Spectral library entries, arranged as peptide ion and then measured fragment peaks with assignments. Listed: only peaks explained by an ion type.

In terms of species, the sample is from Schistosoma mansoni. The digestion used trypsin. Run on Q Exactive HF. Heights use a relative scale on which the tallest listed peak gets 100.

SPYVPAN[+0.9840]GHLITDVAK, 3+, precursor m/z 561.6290
129.102 39 y1-H2O
130.086 15 y1-NH3
136.075 100 imm. Y
141.102 12 internal-PA-CO
147.113 24 y1
157.097 34 a2
169.097 9 internal-PA
185.092 29 b2
218.150 16 y2
233.128 21 internal-PY-CO
261.123 24 internal-PY
310.114 8 internal-N[+0.9840]GH
317.218 17 y3
330.145 12 b3-H2O
348.155 48 b3
419.227 12 a4
447.224 9 b4
478.204 9 internal-PAN[+0.9840]GH
533.293 18 y5
591.287 12 internal-PAN[+0.9840]GHL
646.376 29 y6
759.458 27 y7
896.517 10 y8
953.543 12 y9
1068.564 37 y10
1139.600 22 y11
1236.655 19 y12
Chance of being right: 99%

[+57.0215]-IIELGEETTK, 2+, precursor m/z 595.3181
84.044 3 imm. E-H2O
84.081 5 imm. K-NH3
86.097 23 imm. L/I
102.055 3 imm. E
129.102 6 y1-H2O
130.086 2 y1-NH3
143.117 100 a1
147.112 5 y1
187.071 5 internal-GE
248.160 8 y2
256.201 37 a2
284.196 7 b2
316.114 4 internal-GEE
349.207 7 y3
413.240 7 b3
429.198 2 internal-ELGE
460.239 2 y4-H2O
478.250 7 y4
664.313 20 y6
777.396 26 y7
888.429 21 y8-H2O
906.440 51 y8
1019.527 20 y9
Chance of being right: 85%